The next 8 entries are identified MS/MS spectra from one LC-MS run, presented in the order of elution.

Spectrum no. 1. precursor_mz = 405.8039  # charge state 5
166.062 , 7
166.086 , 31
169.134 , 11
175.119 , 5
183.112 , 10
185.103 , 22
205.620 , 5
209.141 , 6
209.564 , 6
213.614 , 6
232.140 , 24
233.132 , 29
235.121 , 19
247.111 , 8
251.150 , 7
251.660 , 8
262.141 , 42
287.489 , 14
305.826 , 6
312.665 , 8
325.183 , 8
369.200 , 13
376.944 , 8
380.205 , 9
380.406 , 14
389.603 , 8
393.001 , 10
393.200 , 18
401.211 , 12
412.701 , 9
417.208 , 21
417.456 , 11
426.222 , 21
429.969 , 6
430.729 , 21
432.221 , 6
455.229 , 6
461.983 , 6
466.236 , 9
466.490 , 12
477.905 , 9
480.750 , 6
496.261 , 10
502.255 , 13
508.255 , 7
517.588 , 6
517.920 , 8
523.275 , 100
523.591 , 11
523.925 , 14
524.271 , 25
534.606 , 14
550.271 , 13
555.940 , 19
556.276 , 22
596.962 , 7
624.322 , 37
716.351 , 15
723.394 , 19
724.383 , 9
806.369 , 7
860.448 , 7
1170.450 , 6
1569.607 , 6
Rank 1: VM[Oxidation]LPHSSM[Oxidation]HLHVTPGHGR
How sure: 99%
Precursor error: -0.1 ppm; Bond coverage: 13 of 17; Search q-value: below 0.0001
Peak assignments:
* 175.119 = y1
* 183.112 = b2-64
* 185.103 = y3(2+)
* 213.614 = y4(2+)
* 232.140 = y2
* 235.121 = int(PH)
* 247.111 = b2
* 251.150 = int(HL)
* 262.141 = y5(2+)
* 287.489 = y8(3+)
* 312.665 = y6(2+)
* 325.183 = y9(3+)
* 369.200 = y3
* 426.222 = y4
* 430.729 = y8(2+)
* 477.905 = y13(3+)
* 523.275 = y5
* 523.591 = y14(3+)
* 523.925 = y14(3+)+i
* 555.940 = y15(3+)
* 556.276 = y15(3+)+i
* 624.322 = y6
* 716.351 = y13(2+)
* 723.394 = y7
* 860.448 = y8

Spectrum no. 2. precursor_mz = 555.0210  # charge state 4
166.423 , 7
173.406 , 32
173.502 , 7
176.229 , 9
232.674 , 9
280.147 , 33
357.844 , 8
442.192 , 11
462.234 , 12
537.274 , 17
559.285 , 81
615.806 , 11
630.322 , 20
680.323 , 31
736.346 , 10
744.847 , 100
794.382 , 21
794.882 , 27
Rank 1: KSSPSREEVTEEEVAPSAER
How sure: 90%
Precursor error: -0.4 ppm; Bond coverage: 6 of 19; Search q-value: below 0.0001
Peak assignments:
* 280.147 = y5(2+)
* 462.234 = y4
* 559.285 = y5
* 615.806 = b11(2+)
* 630.322 = y6
* 680.323 = b12(2+)
* 744.847 = b13(2+)
* 794.382 = b14(2+)
* 794.882 = b14(2+)+i

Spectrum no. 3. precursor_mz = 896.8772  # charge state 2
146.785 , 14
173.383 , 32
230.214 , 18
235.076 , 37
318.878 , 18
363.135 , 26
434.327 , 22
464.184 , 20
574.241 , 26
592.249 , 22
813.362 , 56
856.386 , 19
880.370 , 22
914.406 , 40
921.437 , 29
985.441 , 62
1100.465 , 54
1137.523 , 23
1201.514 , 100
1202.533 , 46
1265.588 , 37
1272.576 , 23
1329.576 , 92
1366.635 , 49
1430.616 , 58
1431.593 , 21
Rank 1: SM[Oxidation]QTGATDATSAFM[Oxidation]EGR
How sure: 99%
Precursor error: -0.3 ppm; Bond coverage: 9 of 16; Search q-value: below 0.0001
Peak assignments:
* 235.076 = b2
* 363.135 = b3
* 464.184 = b4
* 592.249 = b6
* 813.362 = y7
* 914.406 = y8
* 985.441 = y9
* 1100.465 = y10
* 1137.523 = y11-64
* 1201.514 = y11
* 1265.588 = y13-64
* 1272.576 = y12
* 1329.576 = y13
* 1366.635 = y14-64
* 1430.616 = y14

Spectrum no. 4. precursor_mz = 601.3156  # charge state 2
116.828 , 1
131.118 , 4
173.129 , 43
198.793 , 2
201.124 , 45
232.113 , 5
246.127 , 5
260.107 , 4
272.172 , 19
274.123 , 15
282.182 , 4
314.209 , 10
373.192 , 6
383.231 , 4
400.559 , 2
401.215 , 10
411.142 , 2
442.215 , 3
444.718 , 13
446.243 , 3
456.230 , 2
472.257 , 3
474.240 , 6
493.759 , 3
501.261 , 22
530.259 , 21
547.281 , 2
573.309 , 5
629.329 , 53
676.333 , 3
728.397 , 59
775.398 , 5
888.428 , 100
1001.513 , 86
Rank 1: TVIC[Carbamidomethyl]VVEEPR
How sure: 99%
Precursor error: -0.5 ppm; Bond coverage: 7 of 9; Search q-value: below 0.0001
Peak assignments:
* 173.129 = a2
* 201.124 = b2
* 232.113 = int(C[Carbamidomethyl]V-28)
* 246.127 = int(IC[Carbamidomethyl]-28)
* 260.107 = int(C[Carbamidomethyl]V)
* 272.172 = y2
* 274.123 = int(IC[Carbamidomethyl])
* 314.209 = b3
* 373.192 = int(VIC[Carbamidomethyl])
* 401.215 = y3
* 444.718 = y7(2+)
* 446.243 = a4
* 456.230 = b4-18
* 474.240 = b4
* 501.261 = y8(2+)
* 530.259 = y4
* 573.309 = b5
* 629.329 = y5
* 728.397 = y6
* 888.428 = y7
* 1001.513 = y8

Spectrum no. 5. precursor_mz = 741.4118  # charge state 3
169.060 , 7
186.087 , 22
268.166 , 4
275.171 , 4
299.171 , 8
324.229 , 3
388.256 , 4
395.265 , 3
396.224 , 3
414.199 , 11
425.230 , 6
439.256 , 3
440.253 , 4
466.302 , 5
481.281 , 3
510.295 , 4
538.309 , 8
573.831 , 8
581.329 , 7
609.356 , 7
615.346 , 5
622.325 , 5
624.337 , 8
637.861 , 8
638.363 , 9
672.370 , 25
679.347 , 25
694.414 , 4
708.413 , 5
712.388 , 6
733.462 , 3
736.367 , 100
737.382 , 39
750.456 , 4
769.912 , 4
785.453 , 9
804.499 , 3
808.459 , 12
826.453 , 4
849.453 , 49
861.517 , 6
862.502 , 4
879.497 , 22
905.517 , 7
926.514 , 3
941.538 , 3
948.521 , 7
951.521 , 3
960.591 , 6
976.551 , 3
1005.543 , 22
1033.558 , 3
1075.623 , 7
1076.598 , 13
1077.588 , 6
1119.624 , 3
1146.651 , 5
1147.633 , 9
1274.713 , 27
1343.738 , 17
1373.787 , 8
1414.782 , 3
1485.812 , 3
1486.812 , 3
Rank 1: GQIDPIIAAPVAAGVLGGSM[Oxidation]LGAK
How sure: 99%
Precursor error: -0.2 ppm; Bond coverage: 18 of 23; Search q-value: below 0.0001
Peak assignments:
* 169.060 = b2-17
* 186.087 = b2
* 268.166 = int(APV)
* 275.171 = y3
* 299.171 = b3
* 324.229 = int(PII)
* 388.256 = y4
* 395.265 = int(PIIA)
* 396.224 = int(PVAAG)
* 414.199 = b4
* 425.230 = y9(2+)
* 439.256 = int(IDPI)
* 466.302 = int(PIIAA)
* 615.346 = y7-64
* 622.325 = y6
* 624.337 = b6
* 672.370 = y15(2+)
* 679.347 = y7
* 736.367 = y8
* 785.453 = y9-64
* 808.459 = b8
* 849.453 = y9
* 879.497 = b9
* 941.538 = y11-64
* 948.521 = y10
* 976.551 = b10
* 1005.543 = y11
* 1075.623 = b11
* 1146.651 = b12
* 1274.713 = b14
* 1343.738 = y15
* 1373.787 = b15
* 1414.782 = y16
* 1485.812 = y17
* 1486.812 = y17+i

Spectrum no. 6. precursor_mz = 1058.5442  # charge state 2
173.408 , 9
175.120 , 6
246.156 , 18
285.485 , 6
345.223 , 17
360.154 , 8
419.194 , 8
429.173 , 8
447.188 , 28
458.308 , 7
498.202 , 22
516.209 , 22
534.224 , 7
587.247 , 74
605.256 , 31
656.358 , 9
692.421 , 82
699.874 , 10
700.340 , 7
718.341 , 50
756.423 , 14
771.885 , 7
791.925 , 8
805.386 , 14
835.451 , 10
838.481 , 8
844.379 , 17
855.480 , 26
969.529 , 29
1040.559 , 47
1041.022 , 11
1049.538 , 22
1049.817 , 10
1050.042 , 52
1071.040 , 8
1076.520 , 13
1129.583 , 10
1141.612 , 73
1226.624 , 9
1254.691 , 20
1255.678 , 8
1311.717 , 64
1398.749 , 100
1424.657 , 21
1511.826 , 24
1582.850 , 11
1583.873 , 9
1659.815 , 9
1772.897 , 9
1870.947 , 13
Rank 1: [Gln->pyro-Glu]-QTFSSALSGLTANYPHLVAR
How sure: 99%
Precursor error: -0.5 ppm; Bond coverage: 16 of 19; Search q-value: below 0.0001
Peak assignments:
* 175.120 = y1
* 246.156 = y2
* 345.223 = y3
* 360.154 = b3
* 419.194 = a4
* 429.173 = b4-18
* 447.188 = b4
* 458.308 = y4
* 516.209 = b5-18
* 534.224 = b5
* 587.247 = b6-18
* 605.256 = b6
* 656.358 = y12(2+)
* 692.421 = y6
* 699.874 = y13(2+)
* 700.340 = b7-18
* 718.341 = b7
* 756.423 = y14(2+)
* 791.925 = y15(2+)
* 805.386 = b8
* 835.451 = y16(2+)
* 844.379 = b9-18
* 855.480 = y7
* 969.529 = y8
* 1040.559 = y9
* 1049.538 = prec-18(2+)
* 1050.042 = prec-17(2+)
* 1076.520 = b11
* 1141.612 = y10
* 1254.691 = y11
* 1311.717 = y12
* 1398.749 = y13
* 1424.657 = b14
* 1511.826 = y14
* 1582.850 = y15
* 1870.947 = b18

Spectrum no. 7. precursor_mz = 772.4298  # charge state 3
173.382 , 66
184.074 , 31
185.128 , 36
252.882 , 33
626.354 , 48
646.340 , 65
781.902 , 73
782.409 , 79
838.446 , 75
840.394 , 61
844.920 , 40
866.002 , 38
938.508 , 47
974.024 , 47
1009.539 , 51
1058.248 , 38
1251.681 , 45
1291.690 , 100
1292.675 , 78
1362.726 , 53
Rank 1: LAIAASLLAEAPQLLALDNHDR
How sure: 90%
Precursor error: +1.3 ppm; Bond coverage: 9 of 21; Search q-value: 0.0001
Peak assignments:
* 185.128 = b2
* 646.340 = y11(2+)
* 781.902 = y14(2+)
* 782.409 = y14(2+)+i
* 838.446 = y15(2+)
* 840.394 = y7
* 938.508 = y17(2+)
* 974.024 = y18(2+)
* 1009.539 = y19(2+)
* 1291.690 = y11
* 1362.726 = y12

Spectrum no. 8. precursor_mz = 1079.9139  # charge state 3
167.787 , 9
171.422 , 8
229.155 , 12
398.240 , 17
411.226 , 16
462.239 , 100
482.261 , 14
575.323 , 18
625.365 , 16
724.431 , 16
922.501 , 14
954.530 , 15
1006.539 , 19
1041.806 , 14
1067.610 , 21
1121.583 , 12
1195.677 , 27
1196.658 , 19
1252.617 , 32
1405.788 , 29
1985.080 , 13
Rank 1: GLGAQVVVTEIQPLPALEAVMDGFQVLPM[Oxidation]AK
How sure: 90%
Precursor error: +0.3 ppm; Bond coverage: 11 of 30; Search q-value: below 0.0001
Peak assignments:
* 398.240 = y4-64
* 411.226 = int(PALE)
* 462.239 = y4
* 482.261 = int(PALEA)
* 575.323 = y5
* 625.365 = b7
* 724.431 = b8
* 954.530 = b10
* 1006.539 = y9
* 1067.610 = b11
* 1121.583 = y10
* 1195.677 = b12
* 1252.617 = y11
* 1405.788 = b14

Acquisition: Organism of origin: Ferrimicrobium acidiphilum DSM 19497. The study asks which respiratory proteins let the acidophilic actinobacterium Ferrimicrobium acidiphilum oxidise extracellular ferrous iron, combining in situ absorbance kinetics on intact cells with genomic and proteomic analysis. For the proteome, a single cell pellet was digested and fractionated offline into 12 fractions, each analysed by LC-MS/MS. Cleaved with trypsin. Instrument = Orbitrap Fusion; fragmentation = HCD.